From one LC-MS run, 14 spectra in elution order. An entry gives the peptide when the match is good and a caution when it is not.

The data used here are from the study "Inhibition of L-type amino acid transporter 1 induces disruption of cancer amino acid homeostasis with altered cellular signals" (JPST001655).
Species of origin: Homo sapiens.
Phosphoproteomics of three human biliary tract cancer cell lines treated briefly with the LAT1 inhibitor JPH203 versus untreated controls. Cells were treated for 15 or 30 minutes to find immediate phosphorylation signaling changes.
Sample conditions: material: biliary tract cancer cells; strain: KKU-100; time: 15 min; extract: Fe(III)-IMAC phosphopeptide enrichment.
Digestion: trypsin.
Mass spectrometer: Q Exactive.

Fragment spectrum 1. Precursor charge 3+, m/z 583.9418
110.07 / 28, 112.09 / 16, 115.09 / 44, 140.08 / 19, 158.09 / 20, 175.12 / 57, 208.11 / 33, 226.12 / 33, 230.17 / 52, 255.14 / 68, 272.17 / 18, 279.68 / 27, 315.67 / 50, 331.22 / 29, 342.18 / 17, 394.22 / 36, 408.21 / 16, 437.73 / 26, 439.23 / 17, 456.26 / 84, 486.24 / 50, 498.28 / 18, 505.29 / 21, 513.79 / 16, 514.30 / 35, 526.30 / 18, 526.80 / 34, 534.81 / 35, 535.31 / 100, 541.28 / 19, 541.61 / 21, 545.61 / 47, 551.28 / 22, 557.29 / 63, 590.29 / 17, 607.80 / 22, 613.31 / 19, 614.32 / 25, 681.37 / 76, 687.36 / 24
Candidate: (+229.16)-ERDGQSS(+79.97)PQPSPR (fairly high) / (+229.16)-ERDGQS(+79.97)SPQPSPR (very low)
Calculated mass: 1748.8046 Da | Measured neutral mass: 1748.804 Da
Explained peaks under the best match: 175.12 y1; 272.17 y2; 456.26 y4; 681.37 y6; 315.67 b3(2+); 687.36 b4; 408.21 b5(2+); 158.09 y1-NH3; 255.14 y2-NH3; 342.18 y3-NH3; 439.23 y4-NH3; 498.28 b2-NH3; 613.31 b3-NH3; 486.24 b7-H3PO4(2+); 331.22 a1; 551.28 p-H3PO4(3+); 226.12 internal PQ; 112.09 Imm-R-NH3; 230.17 cleaved tag

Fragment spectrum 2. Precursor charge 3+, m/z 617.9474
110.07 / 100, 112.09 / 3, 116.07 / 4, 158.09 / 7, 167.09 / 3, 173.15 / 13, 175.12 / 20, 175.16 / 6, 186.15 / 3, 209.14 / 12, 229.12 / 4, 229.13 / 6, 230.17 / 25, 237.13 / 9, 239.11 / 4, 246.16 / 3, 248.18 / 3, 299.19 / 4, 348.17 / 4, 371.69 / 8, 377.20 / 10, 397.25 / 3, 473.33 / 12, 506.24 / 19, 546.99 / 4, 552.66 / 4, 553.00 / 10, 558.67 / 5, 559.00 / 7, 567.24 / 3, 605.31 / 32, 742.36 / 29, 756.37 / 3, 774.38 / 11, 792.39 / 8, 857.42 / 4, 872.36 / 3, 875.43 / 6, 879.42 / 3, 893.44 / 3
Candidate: (+229.16)-S(+79.97)TSATDTHHVEMAR (medium) / (+229.16)-ST(+79.97)SATDTHHVEMAR (very low) / (+229.16)-STS(+79.97)ATDTHHVEMAR (very low)
Measured neutral mass: 1850.820 Da
Explained peaks under the best match: 175.12 y1; 246.16 y2; 377.20 y3; 506.24 y4; 605.31 y5; 742.36 y6; 371.69 y6(2+); 879.42 y7; 872.36 b6; 158.09 y1-NH3; 229.13 y2-NH3; 567.24 b3-H2O; 774.38 b6-H3PO4; 875.43 b7-H3PO4; 209.14 internal HV-CO; 229.12 internal VE; 237.13 internal HV; 239.11 internal TH; 110.07 Imm-H; 112.09 Imm-R-NH3; 230.17 cleaved tag

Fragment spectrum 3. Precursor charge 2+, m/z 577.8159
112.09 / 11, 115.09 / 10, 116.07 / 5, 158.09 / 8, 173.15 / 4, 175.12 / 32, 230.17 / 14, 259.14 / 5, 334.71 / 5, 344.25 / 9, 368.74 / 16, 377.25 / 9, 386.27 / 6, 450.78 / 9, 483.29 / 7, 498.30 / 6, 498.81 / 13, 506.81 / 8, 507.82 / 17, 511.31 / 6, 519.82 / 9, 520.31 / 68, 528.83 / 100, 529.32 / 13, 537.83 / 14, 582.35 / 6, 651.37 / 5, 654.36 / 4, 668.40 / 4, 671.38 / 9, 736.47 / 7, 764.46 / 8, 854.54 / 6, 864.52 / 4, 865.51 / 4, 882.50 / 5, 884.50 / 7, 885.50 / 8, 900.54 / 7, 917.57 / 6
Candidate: (+229.16)-RNVS(+79.97)LTR (fairly high)
Calculated mass: 1153.6172 Da | Measured neutral mass: 1153.617 Da
Explained peaks: 175.12 y1; 386.27 b1; 158.09 y1-NH3; 259.14 y2-NH3; 671.38 y6-H3PO4; 483.29 b2-NH3; 582.35 b3-NH3; 668.40 b4-H3PO4; 334.71 b4-H3PO4(2+); 528.83 p-H3PO4(2+); 112.09 Imm-R-NH3; 230.17 cleaved tag

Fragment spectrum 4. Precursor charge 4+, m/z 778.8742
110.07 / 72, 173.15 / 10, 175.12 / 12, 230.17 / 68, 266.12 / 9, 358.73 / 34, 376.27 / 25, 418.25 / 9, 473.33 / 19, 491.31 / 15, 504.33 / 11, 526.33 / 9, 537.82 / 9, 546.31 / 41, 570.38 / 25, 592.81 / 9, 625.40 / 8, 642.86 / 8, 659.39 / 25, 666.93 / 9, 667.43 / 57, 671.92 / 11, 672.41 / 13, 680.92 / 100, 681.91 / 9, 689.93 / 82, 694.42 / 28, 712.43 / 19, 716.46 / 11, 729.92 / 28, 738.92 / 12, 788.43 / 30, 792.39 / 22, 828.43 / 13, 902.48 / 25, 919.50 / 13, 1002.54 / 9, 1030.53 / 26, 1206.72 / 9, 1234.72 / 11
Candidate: (+229.16)-STQIENQHQGAQDTSDLM(+15.99)S(+79.97)PSK(+229.16)R (medium) / (+229.16)-STQIENQHQGAQDTS(+79.97)DLM(+15.99)SPSK(+229.16)R (very low) / (+229.16)-STQIENQHQGAQDT(+79.97)SDLM(+15.99)SPSK(+229.16)R (very low)
Measured neutral mass: 3111.468 Da
Explained peaks under the best match: 175.12 y1; 716.46 y4; 358.73 y4(2+); 418.25 b2; 546.31 b3; 659.39 b4; 788.43 b5; 902.48 b6; 1030.53 b7; 1002.54 a7; 110.07 Imm-H; 230.17 cleaved tag

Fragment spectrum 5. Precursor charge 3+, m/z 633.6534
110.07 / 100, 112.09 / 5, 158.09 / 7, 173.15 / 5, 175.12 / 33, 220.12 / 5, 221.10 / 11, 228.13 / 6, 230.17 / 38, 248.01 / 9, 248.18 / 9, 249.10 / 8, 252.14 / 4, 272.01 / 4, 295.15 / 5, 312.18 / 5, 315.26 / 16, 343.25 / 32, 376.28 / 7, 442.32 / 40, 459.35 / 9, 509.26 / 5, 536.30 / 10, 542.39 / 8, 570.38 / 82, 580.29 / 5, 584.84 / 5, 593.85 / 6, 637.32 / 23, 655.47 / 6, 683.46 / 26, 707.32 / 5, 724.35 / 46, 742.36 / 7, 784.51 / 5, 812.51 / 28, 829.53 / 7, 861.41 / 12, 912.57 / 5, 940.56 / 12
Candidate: (+229.16)-IVQIEQHSGAS(+79.97)QHR (high)
Calculated mass: 1897.9363 Da | Measured neutral mass: 1897.938 Da
Explained peaks: 175.12 y1; 312.18 y2; 343.25 b1; 442.32 b2; 570.38 b3; 683.46 b4; 812.51 b5; 940.56 b6; 158.09 y1-NH3; 295.15 y2-NH3; 509.26 y4-H3PO4; 580.29 y5-H3PO4; 637.32 y6-H3PO4; 724.35 y7-H3PO4; 861.41 y8-H3PO4; 315.26 a1; 542.39 a3; 655.47 a4; 784.51 a5; 912.57 a6; 228.13 internal VQ; 110.07 Imm-H; 112.09 Imm-R-NH3; 230.17 cleaved tag

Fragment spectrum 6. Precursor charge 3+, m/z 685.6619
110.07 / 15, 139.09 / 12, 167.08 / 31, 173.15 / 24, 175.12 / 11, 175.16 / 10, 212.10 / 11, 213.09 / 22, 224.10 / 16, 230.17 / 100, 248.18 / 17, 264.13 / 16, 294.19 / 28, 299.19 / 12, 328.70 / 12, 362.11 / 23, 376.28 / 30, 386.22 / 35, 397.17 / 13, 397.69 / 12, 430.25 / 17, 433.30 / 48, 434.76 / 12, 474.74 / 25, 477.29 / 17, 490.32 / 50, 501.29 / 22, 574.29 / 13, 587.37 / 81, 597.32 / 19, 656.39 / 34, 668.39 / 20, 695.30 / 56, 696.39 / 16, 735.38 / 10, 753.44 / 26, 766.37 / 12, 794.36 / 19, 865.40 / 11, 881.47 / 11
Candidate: (+229.16)-S(+79.97)SPNVANQPPS(+79.97)PGGK(+229.16) (low) / (+229.16)-SS(+79.97)PNVANQPPS(+79.97)PGGK(+229.16) (low)
Measured neutral mass: 2053.964 Da
Explained peaks under the best match: 376.28 y1; 433.30 y2; 490.32 y3; 587.37 y4; 294.19 y4(2+); 474.74 y7(2+); 397.17 b1; 695.30 b4; 794.36 b5; 865.40 b6; 656.39 y5-H3PO4; 328.70 y5-H3PO4(2+); 753.44 y6-H3PO4; 386.22 b2-H3PO4; 597.32 b4-H3PO4; 696.39 b5-H3PO4; 881.47 b7-H3PO4; 766.37 a5; 212.10 internal PN; 362.11 internal PPS(+79.97); 230.17 cleaved tag

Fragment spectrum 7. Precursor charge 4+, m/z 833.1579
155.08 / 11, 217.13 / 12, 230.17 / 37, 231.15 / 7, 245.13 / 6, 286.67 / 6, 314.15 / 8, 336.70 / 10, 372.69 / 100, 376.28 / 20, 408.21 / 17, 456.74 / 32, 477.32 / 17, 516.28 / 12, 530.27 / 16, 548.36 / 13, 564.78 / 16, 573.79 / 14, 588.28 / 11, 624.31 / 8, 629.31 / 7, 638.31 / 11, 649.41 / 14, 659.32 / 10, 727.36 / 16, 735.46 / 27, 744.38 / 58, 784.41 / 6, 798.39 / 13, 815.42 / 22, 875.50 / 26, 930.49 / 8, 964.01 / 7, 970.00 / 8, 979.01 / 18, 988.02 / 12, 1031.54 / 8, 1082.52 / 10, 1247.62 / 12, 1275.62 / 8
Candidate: (+229.16)-RGEGDAPFSEPGTTSTQRPSS(+79.97)PETATK(+229.16) (low) / (+229.16)-RGEGDAPFSEPGTTSTQRPS(+79.97)SPETATK(+229.16) (very low) / (+229.16)-RGEGDAPFSEPGTTS(+79.97)TQRPSSPETATK(+229.16) (very low) / (+229.16)-RGEGDAPFSEPGTT(+79.97)STQRPSSPETATK(+229.16) (very low)
Measured neutral mass: 3328.602 Da
Explained peaks under the best match: 376.28 y1; 477.32 y2; 548.36 y3; 649.41 y4; 875.50 y6; 286.67 b3(2+); 744.38 b5; 372.69 b5(2+); 815.42 b6; 408.21 b6(2+); 456.74 b7(2+); 530.27 b8(2+); 573.79 b9(2+); 1275.62 b10; 638.31 b10(2+); 930.49 y16-H3PO4(2+); 979.01 y17-H3PO4(2+); 727.36 b5-NH3; 798.39 b6-NH3; 564.78 b9-H2O(2+); 629.31 b10-H2O(2+); 1247.62 a10; 155.08 internal PG; 217.13 internal PF-CO; 245.13 internal PF; 230.17 cleaved tag

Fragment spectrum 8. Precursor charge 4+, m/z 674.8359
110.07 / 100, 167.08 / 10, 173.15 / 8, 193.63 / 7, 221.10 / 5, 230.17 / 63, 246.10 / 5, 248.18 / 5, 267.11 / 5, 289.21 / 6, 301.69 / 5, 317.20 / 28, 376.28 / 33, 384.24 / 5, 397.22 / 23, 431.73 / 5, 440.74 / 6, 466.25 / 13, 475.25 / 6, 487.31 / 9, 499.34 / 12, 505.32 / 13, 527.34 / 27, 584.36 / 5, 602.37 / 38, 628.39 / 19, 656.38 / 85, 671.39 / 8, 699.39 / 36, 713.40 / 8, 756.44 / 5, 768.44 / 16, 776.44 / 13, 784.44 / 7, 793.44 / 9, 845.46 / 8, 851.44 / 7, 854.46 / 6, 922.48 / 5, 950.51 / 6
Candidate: (+229.16)-SPLEHSS(+79.97)PEK(+229.16)EAPS(+79.97)PEK(+229.16) (medium) / (+229.16)-SPLEHS(+79.97)SPEK(+229.16)EAPS(+79.97)PEK(+229.16) (very low)
Measured neutral mass: 2695.314 Da
Explained peaks under the best match: 376.28 y1; 505.32 y2; 602.37 y3; 301.69 y3(2+); 317.20 b1; 527.34 b3; 656.38 b4; 793.44 b5; 397.22 b5(2+); 440.74 b6(2+); 487.31 y2-H2O; 584.36 y3-H2O; 671.39 y4-H3PO4; 768.44 y5-H3PO4; 776.44 y10-H3PO4(2+); 431.73 b6-H2O(2+); 289.21 a1; 499.34 a3; 628.39 a4; 267.11 internal EH; 713.40 internal PEK(+229.16)E; 784.44 internal PEK(+229.16)EA; 110.07 Imm-H; 230.17 cleaved tag

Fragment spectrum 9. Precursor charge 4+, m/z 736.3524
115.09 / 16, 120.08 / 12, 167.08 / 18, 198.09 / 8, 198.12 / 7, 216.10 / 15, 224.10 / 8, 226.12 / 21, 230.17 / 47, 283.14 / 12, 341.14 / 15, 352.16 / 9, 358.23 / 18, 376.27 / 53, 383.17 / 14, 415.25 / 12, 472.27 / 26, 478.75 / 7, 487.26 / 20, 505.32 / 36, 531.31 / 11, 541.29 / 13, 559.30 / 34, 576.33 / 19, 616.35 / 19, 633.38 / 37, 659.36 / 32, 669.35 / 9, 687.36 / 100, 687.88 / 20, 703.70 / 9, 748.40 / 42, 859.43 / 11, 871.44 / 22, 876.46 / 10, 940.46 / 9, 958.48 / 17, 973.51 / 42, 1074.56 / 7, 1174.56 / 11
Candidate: (+229.16)-QGGSQPSSFS(+79.97)PGQSQVTPQDQEK(+229.16) (fairly high) / (+229.16)-QGGSQPSSFSPGQS(+79.97)QVTPQDQEK(+229.16) (very low)
Calculated mass: 2941.3861 Da | Measured neutral mass: 2941.380 Da
Explained peaks under the best match: 376.27 y1; 505.32 y2; 633.38 y3; 748.40 y4; 876.46 y5; 973.51 y6; 487.26 y6(2+); 1074.56 y7; 358.23 b1; 415.25 b2; 472.27 b3; 559.30 b4; 687.36 b5; 871.44 b7; 958.48 b8; 616.35 y3-NH3; 859.43 y5-NH3; 478.75 y6-NH3(2+); 541.29 b4-H2O; 669.35 b5-H2O; 940.46 b8-H2O; 1174.56 b10-H3PO4; 531.31 a4; 659.36 a5; 198.09 internal SQ-H2O; 198.12 internal QP-CO; 216.10 internal SQ; 226.12 internal QP; 283.14 internal PGQ; 341.14 internal PQD; 120.08 Imm-F; 230.17 cleaved tag

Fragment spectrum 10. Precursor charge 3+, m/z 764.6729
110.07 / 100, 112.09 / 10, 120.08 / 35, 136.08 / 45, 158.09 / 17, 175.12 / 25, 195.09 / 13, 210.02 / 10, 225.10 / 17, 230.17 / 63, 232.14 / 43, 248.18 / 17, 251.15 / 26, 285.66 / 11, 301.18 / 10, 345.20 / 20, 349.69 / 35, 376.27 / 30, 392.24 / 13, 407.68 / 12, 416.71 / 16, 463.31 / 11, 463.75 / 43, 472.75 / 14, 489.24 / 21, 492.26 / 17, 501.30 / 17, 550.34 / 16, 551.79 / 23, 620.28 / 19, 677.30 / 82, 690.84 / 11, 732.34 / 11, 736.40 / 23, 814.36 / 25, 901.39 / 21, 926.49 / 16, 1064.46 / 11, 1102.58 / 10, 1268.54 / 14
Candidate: (+229.16)-DRQS(+79.97)LDGFYSHGMGAEGR (high)
Calculated mass: 2290.9993 Da | Measured neutral mass: 2290.997 Da
Explained peaks: 175.12 y1; 232.14 y2; 489.24 y5; 620.28 y6; 677.30 y7; 814.36 y8; 407.68 y8(2+); 901.39 y9; 1064.46 y10; 1268.54 y12; 345.20 b1; 501.30 b2; 251.15 b2(2+); 158.09 y1-NH3; 349.69 b4-H3PO4(2+); 926.49 b6-H3PO4; 463.75 b6-H3PO4(2+); 492.26 b7-H3PO4(2+); 690.84 b10-H3PO4(2+); 195.09 internal HG; 225.10 internal SH; 110.07 Imm-H; 112.09 Imm-R-NH3; 120.08 Imm-F; 136.08 Imm-Y; 230.17 cleaved tag

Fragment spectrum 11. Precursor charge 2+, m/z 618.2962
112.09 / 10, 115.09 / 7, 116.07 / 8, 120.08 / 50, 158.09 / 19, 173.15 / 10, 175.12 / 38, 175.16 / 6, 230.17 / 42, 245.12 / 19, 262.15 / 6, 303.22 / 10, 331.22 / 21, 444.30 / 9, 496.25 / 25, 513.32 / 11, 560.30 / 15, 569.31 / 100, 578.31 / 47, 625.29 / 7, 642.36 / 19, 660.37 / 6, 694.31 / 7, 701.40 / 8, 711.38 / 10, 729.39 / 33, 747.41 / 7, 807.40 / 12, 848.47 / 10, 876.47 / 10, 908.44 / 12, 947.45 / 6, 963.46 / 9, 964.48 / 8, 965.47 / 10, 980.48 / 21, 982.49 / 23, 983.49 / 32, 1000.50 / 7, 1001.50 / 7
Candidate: (+229.16)-TLS(+79.97)ESFSR (high)
Calculated mass: 1234.5798 Da | Measured neutral mass: 1234.578 Da
Explained peaks: 175.12 y1; 262.15 y2; 496.25 y4; 625.29 y5; 331.22 b1; 444.30 b2; 158.09 y1-NH3; 245.12 y2-NH3; 694.31 y6-H3PO4; 807.40 y7-H3PO4; 513.32 b3-H3PO4; 642.36 b4-H3PO4; 729.39 b5-H3PO4; 876.47 b6-H3PO4; 303.22 a1; 569.31 p-H3PO4(2+); 112.09 Imm-R-NH3; 120.08 Imm-F; 230.17 cleaved tag

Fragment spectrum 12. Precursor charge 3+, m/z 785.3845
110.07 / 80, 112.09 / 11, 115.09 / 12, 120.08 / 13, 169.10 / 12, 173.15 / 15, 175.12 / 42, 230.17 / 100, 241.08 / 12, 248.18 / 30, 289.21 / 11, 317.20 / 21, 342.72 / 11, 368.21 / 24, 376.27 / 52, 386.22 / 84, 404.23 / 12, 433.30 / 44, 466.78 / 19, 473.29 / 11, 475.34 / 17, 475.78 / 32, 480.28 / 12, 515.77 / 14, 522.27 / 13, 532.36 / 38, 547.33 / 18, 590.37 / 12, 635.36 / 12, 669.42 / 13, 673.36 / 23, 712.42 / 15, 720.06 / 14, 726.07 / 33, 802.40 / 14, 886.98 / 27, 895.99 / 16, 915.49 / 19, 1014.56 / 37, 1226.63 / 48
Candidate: (+229.16)-SS(+79.97)PPLRT(+79.97)PDVLESSGPAVR (fairly high)
Calculated mass: 2353.1283 Da | Measured neutral mass: 2353.132 Da
Explained peaks: 175.12 y1; 673.36 y7; 802.40 y8; 915.49 y9; 1014.56 y10; 1226.63 y12; 317.20 b1; 886.98 y17-H3PO4(2+); 386.22 b2-H3PO4; 515.77 b7-H3PO4(2+); 289.21 a1; 112.09 Imm-R-NH3; 230.17 cleaved tag

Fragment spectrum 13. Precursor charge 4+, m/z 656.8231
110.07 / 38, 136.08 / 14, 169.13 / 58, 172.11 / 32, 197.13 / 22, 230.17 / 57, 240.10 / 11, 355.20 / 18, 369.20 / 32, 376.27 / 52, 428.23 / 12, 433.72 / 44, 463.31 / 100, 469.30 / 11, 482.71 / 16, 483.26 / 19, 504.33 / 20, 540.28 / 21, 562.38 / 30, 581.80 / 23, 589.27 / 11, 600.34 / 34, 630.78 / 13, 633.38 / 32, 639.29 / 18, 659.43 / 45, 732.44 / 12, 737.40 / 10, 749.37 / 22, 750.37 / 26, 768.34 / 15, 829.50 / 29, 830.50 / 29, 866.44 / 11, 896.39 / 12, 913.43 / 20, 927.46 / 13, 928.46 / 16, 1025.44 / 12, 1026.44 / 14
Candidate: (+229.16)-AVS(+79.97)MHEVNTEVTENDPVSK(+229.16) (high)
Calculated mass: 2623.2606 Da | Measured neutral mass: 2623.263 Da
Explained peaks: 376.27 y1; 463.31 y2; 562.38 y3; 659.43 y4; 482.71 b6(2+); 589.27 b8(2+); 469.30 b3-H3PO4; 600.34 b4-H3PO4; 737.40 b5-H3PO4; 369.20 b5-H3PO4(2+); 866.44 b6-H3PO4; 433.72 b6-H3PO4(2+); 483.26 b7-H3PO4(2+); 540.28 b8-H3PO4(2+); 630.78 b9-H2O(2+); 169.13 internal PV-CO; 197.13 internal PV; 110.07 Imm-H; 230.17 cleaved tag

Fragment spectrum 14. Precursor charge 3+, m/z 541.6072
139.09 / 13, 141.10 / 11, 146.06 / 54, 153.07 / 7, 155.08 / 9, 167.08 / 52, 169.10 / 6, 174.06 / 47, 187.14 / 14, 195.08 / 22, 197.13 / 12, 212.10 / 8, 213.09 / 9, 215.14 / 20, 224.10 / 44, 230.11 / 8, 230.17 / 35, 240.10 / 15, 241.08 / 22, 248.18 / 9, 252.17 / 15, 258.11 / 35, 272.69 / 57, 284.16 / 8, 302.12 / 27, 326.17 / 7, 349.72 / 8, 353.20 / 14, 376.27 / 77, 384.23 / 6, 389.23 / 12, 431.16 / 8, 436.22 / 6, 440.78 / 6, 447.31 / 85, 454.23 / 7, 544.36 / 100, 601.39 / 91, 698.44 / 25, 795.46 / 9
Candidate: (+42.01)-MQELTLS(+79.97)PGPAK(+229.16) (fairly high)
Calculated mass: 1621.7990 Da | Measured neutral mass: 1621.800 Da
Explained peaks: 376.27 y1; 447.31 y2; 544.36 y3; 272.69 y3(2+); 601.39 y4; 698.44 y5; 349.72 y5(2+); 174.06 b1; 302.12 b2; 431.16 b3; 384.23 y6-H3PO4(2+); 440.78 y7-H3PO4(2+); 146.06 a1; 141.10 internal PA-CO; 155.08 internal PG; 169.10 internal PA; 187.14 internal LT-CO; 197.13 internal LT-H2O; 215.14 internal LT; 230.11 internal QE-CO; 240.10 internal QE-H2O; 258.11 internal QE; 230.17 cleaved tag